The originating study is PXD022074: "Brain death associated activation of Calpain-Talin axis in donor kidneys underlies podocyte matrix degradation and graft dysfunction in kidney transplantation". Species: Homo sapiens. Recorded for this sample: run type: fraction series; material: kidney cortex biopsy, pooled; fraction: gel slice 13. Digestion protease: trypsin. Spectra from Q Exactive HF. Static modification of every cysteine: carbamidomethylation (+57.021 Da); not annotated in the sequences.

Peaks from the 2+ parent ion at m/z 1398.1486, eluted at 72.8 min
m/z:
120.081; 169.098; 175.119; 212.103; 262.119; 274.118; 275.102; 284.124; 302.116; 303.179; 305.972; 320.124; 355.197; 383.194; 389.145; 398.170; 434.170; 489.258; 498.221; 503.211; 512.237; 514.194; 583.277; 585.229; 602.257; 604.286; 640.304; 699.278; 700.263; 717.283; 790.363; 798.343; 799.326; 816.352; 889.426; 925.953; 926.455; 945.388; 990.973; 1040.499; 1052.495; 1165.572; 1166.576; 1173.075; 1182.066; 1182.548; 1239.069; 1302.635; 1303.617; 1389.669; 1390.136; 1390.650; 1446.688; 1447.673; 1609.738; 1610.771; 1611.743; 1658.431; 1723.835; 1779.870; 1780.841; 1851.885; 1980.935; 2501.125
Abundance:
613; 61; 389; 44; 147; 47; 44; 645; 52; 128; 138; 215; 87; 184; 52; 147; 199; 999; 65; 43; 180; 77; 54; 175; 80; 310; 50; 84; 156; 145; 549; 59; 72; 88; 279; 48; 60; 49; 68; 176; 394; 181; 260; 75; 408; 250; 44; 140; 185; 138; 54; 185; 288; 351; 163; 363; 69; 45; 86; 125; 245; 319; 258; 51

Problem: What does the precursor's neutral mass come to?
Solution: Computed: 2794.283 Da. Method: (m/z − 1.00728) × 2.

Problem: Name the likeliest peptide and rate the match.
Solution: DGFNPADVEAGLYGSHLYVWDWQR
Estimated confidence: 99%
Runners-up: none found

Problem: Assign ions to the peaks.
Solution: {"120.081": "imm F", "169.098": "PA internal", "175.119": "y1", "212.103": "NP internal", "262.119": "FN internal", "284.124": "PAD internal", "302.116": "b3-H2O", "303.179": "y2", "320.124": "b3", "383.194": "PADV internal", "398.170": "NPAD internal", "434.170": "b4", "489.258": "y3", "512.237": "PADVE internal", "514.194": "b5-NH3", "585.229": "b6-NH3", "602.257": "b6", "604.286": "y4", "699.278": "b7-H2O", "700.263": "b7-NH3", "717.283": "b7", "790.363": "y5", "798.343": "b8-H2O", "799.326": "b8-NH3", "816.352": "b8", "889.426": "y6", "925.953": "y15++", "926.455": "y15++ iso1", "945.388": "b9", "1052.495": "y7", "1165.572": "y8", "1166.576": "y8 iso1", "1302.635": "y9", "1303.617": "y22-NH3++", "1389.669": "y10", "1446.688": "y11", "1609.738": "y12", "1779.870": "y14"}

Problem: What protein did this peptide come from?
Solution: Methanethiol oxidase (SELENBP1, Q13228), residues 212 to 235.

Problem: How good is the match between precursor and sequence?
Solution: Calc. m/z 1398.1461, error +1.8 ppm.

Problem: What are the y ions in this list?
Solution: y1, y2, y3, y4, y5, y6, y7, y8, y9, y10, y11, y12, y14 and y15.

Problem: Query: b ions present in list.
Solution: b3, b4, b6, b7, b8 and b9.